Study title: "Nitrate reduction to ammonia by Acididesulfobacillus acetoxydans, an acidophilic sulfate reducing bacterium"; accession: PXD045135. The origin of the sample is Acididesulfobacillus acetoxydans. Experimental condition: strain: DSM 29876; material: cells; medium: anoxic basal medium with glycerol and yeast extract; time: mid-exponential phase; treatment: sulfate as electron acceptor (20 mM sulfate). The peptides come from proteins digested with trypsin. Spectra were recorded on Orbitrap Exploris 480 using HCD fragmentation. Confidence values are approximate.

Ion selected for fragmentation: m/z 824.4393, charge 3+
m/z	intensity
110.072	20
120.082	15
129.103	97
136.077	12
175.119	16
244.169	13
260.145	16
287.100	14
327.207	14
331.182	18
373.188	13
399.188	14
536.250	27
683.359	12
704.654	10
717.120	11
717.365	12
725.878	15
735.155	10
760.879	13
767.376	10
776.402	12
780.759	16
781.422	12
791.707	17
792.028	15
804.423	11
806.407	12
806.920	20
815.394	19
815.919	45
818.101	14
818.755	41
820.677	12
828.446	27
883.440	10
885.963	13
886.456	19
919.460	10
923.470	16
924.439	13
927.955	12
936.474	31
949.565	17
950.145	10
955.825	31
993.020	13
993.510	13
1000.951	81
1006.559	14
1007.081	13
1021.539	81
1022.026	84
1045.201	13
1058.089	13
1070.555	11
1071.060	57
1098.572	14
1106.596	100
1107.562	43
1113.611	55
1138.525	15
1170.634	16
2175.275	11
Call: MKAVGITDTTLRDAHQSLWATR
How sure: 0.90
Lower-ranked matches: none
Modifications: none
Molecular formula: C106H175N33O33S
Share of listed intensity explained: 37%
Backbone bonds with an ion: 10 of 21
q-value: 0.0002
Species: Acididesulfobacillus acetoxydans
Observed mass: 2470.296 Da
Ions assigned: {"110.072": "immonium H", "175.119": "y1", "260.145": "b2", "331.182": "b3", "780.759": "y21³⁺", "818.755": "parent-NH3³⁺", "828.446": "y14²⁺", "885.963": "y15²⁺", "927.955": "y16-NH3²⁺", "936.474": "y16²⁺", "993.020": "y17²⁺", "1021.539": "y18²⁺", "1071.060": "y19²⁺", "1098.572": "b20²⁺", "1106.596": "y20²⁺", "1113.611": "b11-H2O", "1170.634": "y21²⁺"}